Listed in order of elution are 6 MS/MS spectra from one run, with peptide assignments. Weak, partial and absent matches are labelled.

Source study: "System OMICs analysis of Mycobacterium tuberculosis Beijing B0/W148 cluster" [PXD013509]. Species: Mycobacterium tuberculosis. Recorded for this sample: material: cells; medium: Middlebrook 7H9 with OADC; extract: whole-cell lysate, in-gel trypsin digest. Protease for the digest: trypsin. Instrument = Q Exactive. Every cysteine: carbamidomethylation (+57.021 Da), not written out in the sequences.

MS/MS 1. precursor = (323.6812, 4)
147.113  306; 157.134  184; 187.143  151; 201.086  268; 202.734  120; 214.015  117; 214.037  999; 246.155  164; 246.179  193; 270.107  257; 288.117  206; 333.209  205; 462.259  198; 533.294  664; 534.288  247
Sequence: LEVTRCVTSVK, 60%
Measured neutral mass: 1290.696 Da
Fragment ions: 147.113: y(1) | 246.179: y(2) | 333.209: y(3)

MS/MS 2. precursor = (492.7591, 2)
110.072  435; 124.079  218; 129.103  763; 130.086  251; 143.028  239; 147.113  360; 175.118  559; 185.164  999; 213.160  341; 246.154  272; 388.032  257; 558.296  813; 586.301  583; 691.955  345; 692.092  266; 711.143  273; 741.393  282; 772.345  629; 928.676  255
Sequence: LVADGPEQR, 55%
Measured neutral mass: 983.504 Da
Fragment ions: 175.118: y(1) | 586.301: y(5) | 772.345: y(7) | 213.160: b(2) | 185.164: a(2)

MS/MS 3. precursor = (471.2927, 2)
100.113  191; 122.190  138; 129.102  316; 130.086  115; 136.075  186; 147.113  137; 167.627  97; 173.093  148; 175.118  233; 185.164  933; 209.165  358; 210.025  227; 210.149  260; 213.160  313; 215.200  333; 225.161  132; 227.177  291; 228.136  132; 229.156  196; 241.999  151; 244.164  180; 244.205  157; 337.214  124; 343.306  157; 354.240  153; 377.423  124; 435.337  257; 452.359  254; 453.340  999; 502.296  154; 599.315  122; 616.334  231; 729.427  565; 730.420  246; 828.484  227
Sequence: IVINNQLK, 95%
Explained intensity: 35%
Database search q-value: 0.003
Protein match: Multifunctional 2-oxoglutarate metabolism enzyme (kgd, P9WIS5)
Measured neutral mass: 940.571 Da
Stretches of unproven order: N5-L7
Fragment ions: 147.113: y(1) | 502.296: y(4) | 616.334: y(5) | 729.427: y(6) | 828.484: y(7) | 213.160: b(2) | 129.102: y(1)-18 | 130.086: y(1)-17 | 599.315: y(5)-17 | 185.164: a(2)

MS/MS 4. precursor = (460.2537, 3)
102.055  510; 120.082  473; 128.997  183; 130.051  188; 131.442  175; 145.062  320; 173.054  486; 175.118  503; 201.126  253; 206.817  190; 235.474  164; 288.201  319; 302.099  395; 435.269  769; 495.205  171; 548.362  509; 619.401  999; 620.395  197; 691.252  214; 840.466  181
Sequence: unknown
Measured neutral mass: 1377.739 Da

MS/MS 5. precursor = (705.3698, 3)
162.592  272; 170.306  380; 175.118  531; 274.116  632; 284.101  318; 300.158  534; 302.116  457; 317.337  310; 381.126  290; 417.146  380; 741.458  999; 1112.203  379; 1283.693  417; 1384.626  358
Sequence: DWDALMVVEEGKPVGVITR, 60%
Measured neutral mass: 2113.088 Da
Fragment ions: 175.118: y(1) | 741.458: y(7) | 302.116: b(2) | 417.146: b(3) | 284.101: b(2)-18 | 274.116: a(2)

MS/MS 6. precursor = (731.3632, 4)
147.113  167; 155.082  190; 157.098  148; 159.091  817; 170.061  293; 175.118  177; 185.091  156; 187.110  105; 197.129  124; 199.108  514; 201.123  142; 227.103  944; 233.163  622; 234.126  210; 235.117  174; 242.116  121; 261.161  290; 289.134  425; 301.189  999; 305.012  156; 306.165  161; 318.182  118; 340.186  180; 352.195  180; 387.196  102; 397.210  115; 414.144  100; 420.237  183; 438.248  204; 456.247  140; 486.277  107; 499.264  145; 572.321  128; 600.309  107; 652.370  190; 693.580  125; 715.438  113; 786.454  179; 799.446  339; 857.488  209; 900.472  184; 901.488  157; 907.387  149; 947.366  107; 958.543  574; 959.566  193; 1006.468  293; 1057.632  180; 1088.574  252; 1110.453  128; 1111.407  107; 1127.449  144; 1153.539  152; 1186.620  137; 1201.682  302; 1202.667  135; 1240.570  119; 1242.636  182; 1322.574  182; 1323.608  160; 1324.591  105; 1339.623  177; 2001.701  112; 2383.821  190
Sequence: none found
Measured neutral mass: 2921.424 Da